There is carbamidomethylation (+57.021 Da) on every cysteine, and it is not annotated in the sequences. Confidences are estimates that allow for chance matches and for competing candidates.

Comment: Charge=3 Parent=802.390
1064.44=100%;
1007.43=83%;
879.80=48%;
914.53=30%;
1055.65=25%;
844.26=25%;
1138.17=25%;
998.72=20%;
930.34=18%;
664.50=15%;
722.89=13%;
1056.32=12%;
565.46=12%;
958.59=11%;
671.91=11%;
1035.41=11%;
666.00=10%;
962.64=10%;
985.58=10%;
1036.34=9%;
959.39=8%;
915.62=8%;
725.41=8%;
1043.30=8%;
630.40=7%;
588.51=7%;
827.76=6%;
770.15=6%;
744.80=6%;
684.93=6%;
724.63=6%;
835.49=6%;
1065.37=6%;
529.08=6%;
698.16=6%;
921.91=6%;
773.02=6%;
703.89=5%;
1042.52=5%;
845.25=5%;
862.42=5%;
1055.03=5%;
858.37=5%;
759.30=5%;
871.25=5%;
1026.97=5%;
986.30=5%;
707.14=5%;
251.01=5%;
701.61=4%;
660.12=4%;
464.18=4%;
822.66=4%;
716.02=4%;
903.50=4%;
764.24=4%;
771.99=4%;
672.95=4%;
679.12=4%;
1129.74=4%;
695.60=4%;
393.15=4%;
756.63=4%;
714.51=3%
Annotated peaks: 393.15 b4, 565.46 y5, 664.50 y6, 671.91 y19^3, 844.26 y15^2, 879.80 y16^2, 914.53 y8, 915.62 y8 M+1, 930.34 y17^2, 958.59 y18^2, 962.64 b10, 1007.43 y19^2, 1035.41 y20^2, 1064.44 y21^2
Top candidate: MFGGPGTASRPSSTR[Deamidated]SYVTTSTR 70%; MFGGPGTASR[Deamidated]PSSTRSYVTTSTR 20%
Taxon: Bos taurus | Precursor neutral mass: 2404.148 Da

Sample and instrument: The sample analysed here came from Bos taurus. The sample: material: brain cortex; health: healthy; treatment: aged (16-24 years). Digestion of the proteins employed trypsin. Data were collected with CID fragmentation on LTQ Orbitrap. The fragment scans are low resolution (about ±0.5 m/z).